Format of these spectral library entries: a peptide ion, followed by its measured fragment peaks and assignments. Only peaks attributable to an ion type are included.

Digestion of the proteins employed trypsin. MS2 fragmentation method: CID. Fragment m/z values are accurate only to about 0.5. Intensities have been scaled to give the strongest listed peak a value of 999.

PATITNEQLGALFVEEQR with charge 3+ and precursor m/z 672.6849
• 1210.60 → 181 = b_12 isotope
• 1209.69 → 291 = b_12
• 1097.52 → 357 = b_11 isotope
• 1096.53 → 686 = b_11
• 1079.52 → 65 = b_11-NH3
• 1049.65 → 59 = y_9 isotope
• 1048.62 → 79 = y_9
• 1026.50 → 69 = b_10 isotope
• 1025.49 → 93 = b_10
• 968.54 → 120 = b_9
• 920.49 → 127 = y_7
• 856.47 → 71 = b_8 isotope
• 855.46 → 137 = b_8
• 808.39 → 266 = y_6 isotope
• 807.39 → 999 = y_6
• 793.32 → 138 = b_15^2+
• 790.37 → 151 = y_6-NH3
• 789.41 → 83 = y_6-H2O
• 728.50 → 513 = b_14^2+
• 727.48 → 63 = b_7
• 679.14 → 402 = b_13^2+
• 661.21 → 365 = y_5 isotope
• 660.34 → 891 = y_5
• 642.31 → 109 = y_5-H2O
• 605.45 → 736 = b_12^2+
• 598.42 → 69 = b_6
• 596.57 → 72 = b_12-H2O^2+
• 581.47 → 102 = y_10^2+
• 562.31 → 122 = y_4 isotope
• 561.28 → 744 = y_4
• 548.97 → 828 = b_11^2+
• 544.24 → 108 = y_4-NH3
• 540.02 → 92 = b_11-H2O^2+
• 525.01 → 85 = y_9^2+
• 513.22 → 307 = b_10^2+
• 484.92 → 211 = b_9^2+
• 475.85 → 53 = b_9-H2O^2+
• 460.83 → 109 = y_7^2+
• 432.18 → 330 = y_3
• 303.19 → 124 = y_2
Match probability: 99%

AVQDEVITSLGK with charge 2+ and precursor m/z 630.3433
• 1057.67 → 141 = b_10 isotope
• 1056.68 → 198 = b_10
• 961.48 → 423 = y_9
• 856.48 → 192 = b_8
• 755.48 → 221 = b_7
• 717.51 → 147 = y_7
• 642.29 → 158 = b_6
• 621.15 → 949 = precursor-H2O^2+
• 618.42 → 334 = y_6
• 594.85 → 162 = y_11^2+
• 545.30 → 999 = y_10^2+
• 505.36 → 386 = y_5
• 404.26 → 133 = y_4
Match probability: 99%

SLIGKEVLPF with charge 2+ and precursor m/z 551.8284
• 902.49 → 118 = y_8
• 841.44 → 26 = b_8 isotope
• 840.44 → 999 = b_8
• 789.37 → 137 = y_7
• 732.40 → 12 = y_6
• 728.48 → 17 = b_7 isotope
• 727.44 → 183 = b_7
• 469.31 → 42 = b_9^2+
• 451.68 → 138 = y_8^2+
• 376.21 → 109 = y_3
• 314.18 → 12 = b_3
• 263.04 → 456 = y_2
• 201.08 → 27 = b_2
• 173.06 → 27 = a_2
Match probability: 99%

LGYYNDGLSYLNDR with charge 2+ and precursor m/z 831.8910
• 1166.57 → 254 = y_10
• 1053.66 → 183 = y_9 isotope
• 1052.63 → 301 = y_9
• 937.57 → 377 = y_8
• 880.48 → 172 = y_7
• 823.00 → 239 = precursor-H2O^2+
• 775.47 → 132 = y_13^2+
• 768.45 → 295 = y_6 isotope
• 767.44 → 999 = y_6
• 765.37 → 100 = b_7-H2O
• 746.94 → 196 = y_12^2+
• 726.47 → 143 = b_6
• 680.49 → 200 = y_5
• 665.35 → 110 = y_11^2+
• 517.31 → 278 = y_4
• 497.20 → 232 = b_4
Match probability: 99%

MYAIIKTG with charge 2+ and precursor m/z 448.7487
• 766.36 → 42 = y_7 isotope
• 765.44 → 92 = y_7
• 720.51 → 35 = b_6
• 603.54 → 120 = y_6 isotope
• 602.41 → 999 = y_6
• 592.26 → 81 = b_5
• 531.23 → 211 = y_5
• 479.26 → 112 = b_4
• 439.47 → 519 = precursor-H2O^2+
• 419.27 → 51 = y_4 isotope
• 418.26 → 276 = y_4
• 367.19 → 48 = b_3 isotope
• 366.17 → 202 = b_3
• 295.11 → 290 = b_2
• 267.07 → 483 = a_2
• 177.09 → 63 = y_2
Match probability: 99%